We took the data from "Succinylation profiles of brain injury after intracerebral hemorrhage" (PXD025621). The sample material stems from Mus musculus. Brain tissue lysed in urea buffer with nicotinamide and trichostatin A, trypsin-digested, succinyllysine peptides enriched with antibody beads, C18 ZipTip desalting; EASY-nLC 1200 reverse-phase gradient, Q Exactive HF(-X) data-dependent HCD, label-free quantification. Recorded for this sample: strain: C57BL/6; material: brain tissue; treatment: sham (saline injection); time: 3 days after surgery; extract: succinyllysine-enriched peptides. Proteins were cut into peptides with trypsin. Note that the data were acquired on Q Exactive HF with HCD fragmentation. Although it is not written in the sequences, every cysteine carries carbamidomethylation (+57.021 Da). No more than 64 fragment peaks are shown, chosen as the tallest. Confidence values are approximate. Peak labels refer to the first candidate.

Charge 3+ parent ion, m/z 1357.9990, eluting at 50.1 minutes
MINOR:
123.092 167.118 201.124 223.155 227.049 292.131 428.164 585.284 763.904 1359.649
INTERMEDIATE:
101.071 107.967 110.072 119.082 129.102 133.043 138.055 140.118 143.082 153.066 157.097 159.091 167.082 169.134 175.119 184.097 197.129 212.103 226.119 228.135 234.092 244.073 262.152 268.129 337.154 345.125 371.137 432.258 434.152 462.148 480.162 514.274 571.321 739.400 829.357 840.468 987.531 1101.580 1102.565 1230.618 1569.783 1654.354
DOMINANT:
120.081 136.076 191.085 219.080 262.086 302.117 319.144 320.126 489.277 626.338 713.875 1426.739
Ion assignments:
imm(H)	110.072
imm(F)	120.081
imm(C(cam))	133.043
int VP-CO	169.134
y1	175.119
a2	191.085
int VP	197.129
int LS	201.124
b2	219.080
int GGL	228.135
int TC-CO	234.092
int TC-H2O	244.073
int TC	262.086
y2	262.152
a3	292.131
b3-H2O	302.117
b3	320.126
int CPS	345.125
y4	432.258
b4-H2O	462.148
b4	480.162
y5	489.277
int PSTGLE	585.284
y6	626.338
y13++	713.875
y8	840.468
y9	987.531
y10	1101.580
y11	1230.618
y13	1426.739
y30++	1654.354
Peptide: SMTCPSTGLEEDVLFHIGK[+100.0160]VASSVPVENFTIHGGLSR (90%)
Modifications: succinylation on K19; Chemical formula: C177H279N47O59S2; Monoisotopic mass: 4070.9718 Da; Matched intensity: 62%; Bond coverage: 14 of 36; Organism: Mus musculus; Stretches of unproven order: S1-M2, P5-T7, G8-V24, P25-V26, T30-I31, G34-L35